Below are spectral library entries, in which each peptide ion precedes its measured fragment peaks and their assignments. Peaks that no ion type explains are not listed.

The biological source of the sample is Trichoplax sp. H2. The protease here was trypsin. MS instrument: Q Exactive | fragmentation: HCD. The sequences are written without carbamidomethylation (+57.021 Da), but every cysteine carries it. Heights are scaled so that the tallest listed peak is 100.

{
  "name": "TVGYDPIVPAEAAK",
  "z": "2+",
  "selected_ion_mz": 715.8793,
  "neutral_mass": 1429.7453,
  "mz": [129.102, 136.076, 147.112, 173.128, 183.149, 193.097, 197.128, 201.123, 211.144, 221.092, 258.144, 272.159, 279.098, 298.138, 310.213, 326.171, 336.119, 369.176, 435.186, 440.212, 448.265, 518.225, 536.233, 586.319, 685.387, 798.468, 895.523, 1010.550, 1230.636],
  "intensity": [6, 14, 3, 100, 6, 11, 3, 44, 6, 9, 23, 5, 3, 5, 6, 4, 9, 4, 3, 4, 13, 3, 5, 48, 12, 4, 45, 13, 15],
  "label": ["y1-H2O", "Y immonium", "y1", "a2", "internal PI-CO", "internal GY-CO", "internal VP", "b2", "internal PI", "internal GY", "b3", "y3-NH3", "internal YD", "internal PAE", "internal PIV", "internal DPI", "internal GYD", "internal PAEA", "internal VGYD", "internal PAEAA", "y9++", "b5-H2O", "b5", "y6", "y7", "y8", "y9", "y10", "y12"]
}
Certainty: 0.99

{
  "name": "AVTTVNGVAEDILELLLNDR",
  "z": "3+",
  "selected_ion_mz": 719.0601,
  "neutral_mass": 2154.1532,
  "mz": [158.090, 171.112, 173.128, 175.119, 201.125, 215.138, 243.133, 254.149, 271.138, 290.144, 316.112, 355.196, 404.188, 454.264, 472.274, 517.272, 630.356, 743.438, 872.484, 985.557, 1057.511, 1058.508],
  "intensity": [7, 17, 15, 50, 13, 9, 44, 7, 11, 11, 11, 12, 58, 12, 7, 100, 73, 61, 58, 35, 9, 11],
  "label": ["y1-NH3", "b2", "internal VT-CO", "y1", "internal VT", "internal LE-CO", "internal LE", "b3-H2O", "internal VNG", "y2", "internal AED", "b4-H2O", "y3", "b5-H2O", "b5", "y4", "y5", "y6", "y7", "y8", "b11", "b11 13C"]
}
Certainty: 0.99

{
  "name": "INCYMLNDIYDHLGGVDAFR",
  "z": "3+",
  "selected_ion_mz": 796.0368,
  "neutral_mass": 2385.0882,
  "mz": [175.118, 187.070, 200.138, 211.106, 228.133, 275.079, 296.104, 324.099, 343.160, 388.162, 393.222, 438.142, 455.138, 508.249, 625.301, 664.336, 681.839, 721.358, 834.440, 852.915, 918.435, 971.501, 999.967, 1079.984, 1086.527, 1249.591],
  "intensity": [34, 30, 21, 31, 80, 30, 48, 33, 30, 47, 64, 26, 31, 21, 19, 21, 28, 100, 50, 74, 56, 50, 35, 20, 34, 46],
  "label": ["y1", "internal DA", "a2", "b2-NH3", "b2", "internal NC", "internal CY-CO", "internal CY", "internal LND", "b3", "y3", "internal NCY", "internal CYM", "y4", "y11++", "y6", "y12++", "y7", "y8", "y15++", "y16++", "y9", "y17++", "y18++", "y10", "y11"]
}
Certainty: 0.99

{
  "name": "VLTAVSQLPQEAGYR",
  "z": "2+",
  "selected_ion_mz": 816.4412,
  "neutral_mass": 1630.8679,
  "mz": [136.075, 173.092, 175.119, 185.164, 187.107, 213.159, 242.148, 272.159, 296.197, 314.206, 357.249, 367.233, 385.243, 395.204, 484.311, 820.393, 933.484, 1148.570, 1247.637, 1419.728],
  "intensity": [5, 5, 17, 20, 5, 14, 5, 8, 15, 16, 7, 21, 24, 5, 4, 100, 18, 44, 19, 5],
  "label": ["Y immonium", "internal TA", "y1", "a2", "internal VS", "b2", "internal QL", "internal TAV", "b3-H2O", "b3", "a4", "b4-H2O", "b4", "y3", "b5", "y7", "y8", "y10", "y11", "y13"]
}
Certainty: 0.99